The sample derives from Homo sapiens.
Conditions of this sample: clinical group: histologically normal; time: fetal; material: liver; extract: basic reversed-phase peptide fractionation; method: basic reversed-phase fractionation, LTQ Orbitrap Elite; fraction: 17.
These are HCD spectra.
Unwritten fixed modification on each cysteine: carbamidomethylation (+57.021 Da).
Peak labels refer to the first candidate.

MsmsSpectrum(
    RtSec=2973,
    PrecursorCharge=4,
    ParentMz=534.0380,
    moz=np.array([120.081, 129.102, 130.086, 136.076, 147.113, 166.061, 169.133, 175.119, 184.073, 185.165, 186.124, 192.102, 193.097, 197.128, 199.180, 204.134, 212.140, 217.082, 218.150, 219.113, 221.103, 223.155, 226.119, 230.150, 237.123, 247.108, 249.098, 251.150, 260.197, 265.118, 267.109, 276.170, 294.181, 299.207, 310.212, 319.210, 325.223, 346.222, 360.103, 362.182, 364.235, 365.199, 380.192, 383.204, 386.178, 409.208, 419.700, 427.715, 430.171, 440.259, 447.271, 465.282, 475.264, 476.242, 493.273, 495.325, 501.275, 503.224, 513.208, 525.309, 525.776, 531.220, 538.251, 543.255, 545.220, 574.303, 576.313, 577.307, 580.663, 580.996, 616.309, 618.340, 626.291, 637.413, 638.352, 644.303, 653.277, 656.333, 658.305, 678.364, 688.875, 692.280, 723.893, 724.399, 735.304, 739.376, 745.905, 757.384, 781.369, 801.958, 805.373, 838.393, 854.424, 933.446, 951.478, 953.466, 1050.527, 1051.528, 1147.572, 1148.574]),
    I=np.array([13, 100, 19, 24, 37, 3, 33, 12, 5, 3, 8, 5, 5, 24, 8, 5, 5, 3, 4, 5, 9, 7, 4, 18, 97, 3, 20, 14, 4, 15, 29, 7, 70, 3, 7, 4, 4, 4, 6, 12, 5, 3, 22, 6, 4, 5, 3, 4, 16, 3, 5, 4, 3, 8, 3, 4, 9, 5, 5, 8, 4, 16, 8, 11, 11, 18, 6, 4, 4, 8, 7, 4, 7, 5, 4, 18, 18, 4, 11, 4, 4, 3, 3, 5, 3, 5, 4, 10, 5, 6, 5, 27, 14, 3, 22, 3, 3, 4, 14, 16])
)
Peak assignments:
  129.102 y1-H2O+
  237.123 a2+
  294.181 y2+
  147.113 y1+
  169.133 PV-CO internal
  267.109 EH internal
  838.393 y7+
  197.128 PV internal
  136.076 imm(Y)
  951.478 y8+
  380.192 EHL internal
  249.098 EH-H2O internal
  130.086 y1-NH3+
  574.303 y10++
  644.303 b5+
  653.277 y5+
  230.150 TK internal
  531.220 b4+
  430.171 YEH internal
  265.118 b2+
  251.150 HL internal
  120.081 imm(F)
  362.182 EHL-H2O internal
  543.255 YEHL internal
  757.384 b6+
  580.996 y15+++ isotope
  186.124 GK internal
  538.251 y4+
  476.242 y8++
  276.170 y2-H2O+
  616.309 a5+
  626.291 b5-H2O+
  310.212 PVL internal
  223.155 HL-CO internal
  360.103 DED internal
  383.204 y10+++
  801.958 y14++
  503.224 a4+
  364.235 HLI internal
  409.208 y3+
  513.208 b4-H2O+
  739.376 b6-H2O+
  781.369 y6+
  212.140 TK-H2O internal
  465.282 HLIT internal
  580.663 y15+++
  525.776 y9++
  325.223 KPV internal
  638.352 y11++
  688.875 y12++
  495.325 PVLGK internal
  419.700 y7++
  493.273 EHLI internal
  299.207 LGK internal
  247.108 b2-H2O+
Candidate peptides:
* TYEHLITKPVLGKDEDFK 99%
Calculated monoisotopic mass: 2132.1154 Da
Precursor error: +3.5 ppm
Bond coverage: 16 of 17
From protein: Bifunctional glutamate/proline--tRNA ligase (EPRS1, P07814)
Position in protein: 625-642
Organism: Homo sapiens
Neutral mass: 2132.123 Da
Order not shown by the fragments: T1-Y2